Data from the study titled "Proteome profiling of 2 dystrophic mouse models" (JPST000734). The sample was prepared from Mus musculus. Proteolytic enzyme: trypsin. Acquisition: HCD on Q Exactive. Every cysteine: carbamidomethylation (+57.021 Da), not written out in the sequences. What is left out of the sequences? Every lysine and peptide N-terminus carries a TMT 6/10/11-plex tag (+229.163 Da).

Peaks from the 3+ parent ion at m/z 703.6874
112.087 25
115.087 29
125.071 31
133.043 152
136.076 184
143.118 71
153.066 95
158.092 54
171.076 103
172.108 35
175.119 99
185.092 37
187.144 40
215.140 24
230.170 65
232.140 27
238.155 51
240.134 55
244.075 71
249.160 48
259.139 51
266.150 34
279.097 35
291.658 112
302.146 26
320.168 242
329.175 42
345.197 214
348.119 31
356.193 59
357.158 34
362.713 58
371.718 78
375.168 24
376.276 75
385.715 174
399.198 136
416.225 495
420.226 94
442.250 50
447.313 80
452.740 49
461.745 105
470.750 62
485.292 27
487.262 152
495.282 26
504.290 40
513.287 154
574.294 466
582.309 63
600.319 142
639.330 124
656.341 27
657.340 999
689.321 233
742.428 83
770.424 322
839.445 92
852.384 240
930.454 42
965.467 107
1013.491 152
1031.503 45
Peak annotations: 112.087 [Imm-R-NH3]; 133.043 [Imm-C(cam)]; 136.076 [Imm-Y]; 158.092 [y1-NH3]; 175.119 [y1]; 185.092 [int. PS]; 187.144 [int. TL-CO]; 215.140 [int. TL]; 230.170 [intact tag]; 232.140 [y2]; 279.097 [int. YD]; 302.146 [y3-NH3]; 345.197 [b1]; 357.158 [int. ICT-H2O]; 375.168 [int. ICT]; 399.198 [y4-NH3]; 416.225 [y4]; 442.250 [b2]; 485.292 [a3]; 487.262 [y5]; 495.282 [b3-H2O]; 513.287 [b3]; 574.294 [y6]; 582.309 [b4-H2O]; 600.319 [b4]; 639.330 [b5-H2O]; 657.340 [b5]; 689.321 [y7]; 742.428 [a6]; 770.424 [b6]; 852.384 [y8]; 930.454 [b7]; 965.467 [y9]; 1013.491 [b8-H2O]; 1031.503 [b8]
Proposed peptides:
  DPASGICTLLYDSAPSGR (99%)
Backbone bonds with an ion: 16 of 17 | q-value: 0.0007 | Source protein: Phosphorylase b kinase regulatory subunit alpha, skeletal muscle isoform (Phka1, P18826) | Organism: Mus musculus | Measured neutral mass: 2108.040 Da | Residues whose order the peaks leave open: P15-S16